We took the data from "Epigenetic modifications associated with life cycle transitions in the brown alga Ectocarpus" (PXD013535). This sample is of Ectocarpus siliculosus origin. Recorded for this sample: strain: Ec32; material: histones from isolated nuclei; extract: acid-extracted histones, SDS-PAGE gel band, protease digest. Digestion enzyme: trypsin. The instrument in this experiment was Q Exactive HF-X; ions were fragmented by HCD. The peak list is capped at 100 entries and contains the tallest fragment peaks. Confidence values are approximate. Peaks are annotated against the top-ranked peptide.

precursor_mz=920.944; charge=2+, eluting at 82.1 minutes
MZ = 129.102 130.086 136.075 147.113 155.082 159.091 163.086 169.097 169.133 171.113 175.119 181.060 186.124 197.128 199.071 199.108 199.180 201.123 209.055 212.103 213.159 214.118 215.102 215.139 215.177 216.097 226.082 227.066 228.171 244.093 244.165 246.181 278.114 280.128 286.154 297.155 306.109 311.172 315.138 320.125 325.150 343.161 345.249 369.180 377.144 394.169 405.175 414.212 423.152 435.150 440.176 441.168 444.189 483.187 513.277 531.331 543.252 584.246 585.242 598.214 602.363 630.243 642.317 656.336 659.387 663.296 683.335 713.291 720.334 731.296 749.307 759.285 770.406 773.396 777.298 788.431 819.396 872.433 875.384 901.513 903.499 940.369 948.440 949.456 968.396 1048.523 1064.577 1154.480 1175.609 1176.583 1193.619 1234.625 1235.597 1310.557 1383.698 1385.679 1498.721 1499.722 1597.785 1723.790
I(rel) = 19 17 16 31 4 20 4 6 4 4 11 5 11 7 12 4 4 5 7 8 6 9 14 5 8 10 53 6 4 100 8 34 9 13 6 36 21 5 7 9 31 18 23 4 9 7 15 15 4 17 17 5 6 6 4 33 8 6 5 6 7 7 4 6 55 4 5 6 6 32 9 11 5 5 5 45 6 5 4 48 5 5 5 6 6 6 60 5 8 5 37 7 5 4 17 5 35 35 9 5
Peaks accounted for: 147.113 [y1 +K], 246.181 [y2 +V], 345.249 [y3 +V], 531.331 [y4 +W], 602.363 [y5 +A], 659.387 [y6 +G], 788.431 [y7 +E], 901.513 [y8 +L], 1064.577 [y9 +Y], 1193.619 [y10 +E], 1383.698 [y11 +W(kyn)], 1498.721 [y12 +D], 1597.785 [y13 +V], 244.093 [b2 +EN], 343.161 [b3 +V], 777.298 [b6 +DW(kyn)E], 940.369 [b7 +Y], 1310.557 [b11], 129.102 [y1-H2O], 130.086 [y1-NH3], 228.171 [y2-H2O], 1175.609 [y10-H2O], 1176.583 [y10-NH3], 226.082 [b2-H2O], 227.066 [b2-NH3], 325.150 [b3-H2O], 440.176 [b4-H2O], 216.097 [a2], 749.307 [a6], 186.124 [int. NV-CO], 214.118 [int. NV], 215.102 [int. VD], 278.114 [int. DW(kyn)-CO], 286.154 [int. WV], 306.109 [int. DW(kyn)], 320.125 [int. W(kyn)E], 405.175 [int. VDW(kyn)], 414.212 [int. GAWV], 435.150 [int. DW(kyn)E], 444.189 [int. EGAW], 483.187 [int. W(kyn)EY], 598.214 [int. DW(kyn)EY], 136.075 [immonium Y], 159.091 [immonium W], 1499.722 [y12 13C]
Sequences that fit:
1. ENVDW(kyn)EYLEGAWVVK (fairly confident, 90%)
Elemental formula: C85H121N19O27 | Cleavages seen: 13 of 14 | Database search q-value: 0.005 | Protein's organism: Ectocarpus siliculosus | Observed mass: 1839.873 Da